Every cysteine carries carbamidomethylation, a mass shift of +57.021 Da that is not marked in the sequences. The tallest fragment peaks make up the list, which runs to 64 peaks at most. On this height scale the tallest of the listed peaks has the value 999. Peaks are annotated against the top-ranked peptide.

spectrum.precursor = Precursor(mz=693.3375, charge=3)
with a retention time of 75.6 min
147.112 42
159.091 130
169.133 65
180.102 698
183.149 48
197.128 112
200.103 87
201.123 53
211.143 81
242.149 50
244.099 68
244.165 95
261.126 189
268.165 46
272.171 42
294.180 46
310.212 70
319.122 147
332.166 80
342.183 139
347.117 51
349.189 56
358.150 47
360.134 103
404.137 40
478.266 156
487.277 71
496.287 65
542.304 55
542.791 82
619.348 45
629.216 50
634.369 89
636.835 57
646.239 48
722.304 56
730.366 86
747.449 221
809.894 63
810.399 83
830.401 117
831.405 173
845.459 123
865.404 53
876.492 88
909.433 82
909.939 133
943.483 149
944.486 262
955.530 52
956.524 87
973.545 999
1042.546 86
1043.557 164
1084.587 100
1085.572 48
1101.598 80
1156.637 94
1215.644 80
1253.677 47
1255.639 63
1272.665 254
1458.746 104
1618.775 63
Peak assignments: 147.112 is y1, 294.180 is y2, 478.266 is y4, 634.369 is y5, 747.449 is y6, 876.492 is y7, 973.545 is y8, 487.277 is y8^2, 1101.598 is y9, 1215.644 is y10, 1272.665 is y11, 636.835 is y11^2, 1458.746 is y12, 1618.775 is y13, 809.894 is y13^2, 909.433 is y15^2, 261.126 is b2, 332.166 is b3, 955.530 is y8-H2O, 956.524 is y8-NH3, 1084.587 is y9-NH3, 542.304 is y9-H2O^2, 542.791 is y9-NH3^2, 1255.639 is y11-NH3, 865.404 is y14-NH3^2, 197.128 is b2-CH4SO, 268.165 is b3-CH4SO, 200.103 is int. AQ, 319.122 is int. CW-CO, 347.117 is int. CW, 358.150 is int. WGN, 360.134 is int. AQC, 404.137 is int. CWG, 496.287 is int. PELR, 159.091 is imm W, 810.399 is y13^2 M+1, 909.939 is y15^2 M+1
ID: LM[Oxidation]AQCWGNQPELRPSFK, near certain, 99%
Molecular formula: C91H140N26O26S2
Calculated mass: 2076.9874 Da
Precursor error: +1.6 ppm
Share of listed intensity explained: 59%
Backbone bonds with an ion: 14 of 16
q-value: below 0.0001
Protein match: Guanylate cyclase (MEDL_20073, A0A8S3RGD5)
Taxon: Mytilus edulis
Observed mass: 2076.991 Da
Stretches of unproven order: L1-M2, P14-S15

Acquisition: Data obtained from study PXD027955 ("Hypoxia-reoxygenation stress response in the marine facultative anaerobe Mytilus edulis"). The biological material was derived from Mytilus edulis. Sample details: material: digestive gland mitochondria; extract: phosphoprotein enrichment; treatment: hypoxia-reoxygenation (10 min anoxia, 15 min reoxygenation). Protein digestion was performed with trypsin. Run on Q Exactive.